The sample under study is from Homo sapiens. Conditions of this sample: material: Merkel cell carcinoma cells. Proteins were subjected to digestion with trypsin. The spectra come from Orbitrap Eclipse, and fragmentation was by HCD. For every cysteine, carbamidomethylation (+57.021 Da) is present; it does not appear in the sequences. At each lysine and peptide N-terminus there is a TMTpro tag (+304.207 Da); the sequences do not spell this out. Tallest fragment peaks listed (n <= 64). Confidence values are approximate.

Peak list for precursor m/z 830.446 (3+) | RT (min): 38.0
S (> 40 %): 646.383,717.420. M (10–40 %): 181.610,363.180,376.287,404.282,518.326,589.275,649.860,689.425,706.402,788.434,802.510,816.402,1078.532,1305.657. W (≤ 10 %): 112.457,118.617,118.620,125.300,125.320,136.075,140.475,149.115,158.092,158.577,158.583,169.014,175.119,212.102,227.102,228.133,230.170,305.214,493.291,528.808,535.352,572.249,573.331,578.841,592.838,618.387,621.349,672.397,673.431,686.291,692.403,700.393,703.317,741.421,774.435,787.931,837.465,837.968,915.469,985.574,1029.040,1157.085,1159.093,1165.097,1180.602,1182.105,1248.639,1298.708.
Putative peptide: ERPALNAQGGIYVINPEMGR (0.99)
Formula: C102[13C]7H178N30[15N]2O32S
Calculated mass: 2488.3181 Da
Bonds covered: 12 of 19
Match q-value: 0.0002
Source protein: Microfibril-associated glycoprotein 3 (MFAP3, P55082)
Location: 273-292
Neutral mass: 2488.316 Da
Peak annotations: 136.075: Imm-Y, 158.092: y1-NH3, 175.119: y1, 228.133: int GGI, 305.214: cleaved tag, 363.180: y3, 493.291: b6++, 528.808: b7++, 572.249: y5-NH3, 573.331: b2-NH3, 589.275: y5, 592.838: b8++, 621.349: b9++, 649.860: b10++, 686.291: y6-NH3, 703.317: y6, 706.402: b11++, 741.421: b4-NH3, 787.931: b12++, 788.434: b12++ isotope, 816.402: y7, 837.465: b13++, 837.968: b13++ isotope, 915.469: y8, 985.574: b6, 1078.532: y9, 1248.639: y11, 1298.708: b10, 1305.657: y12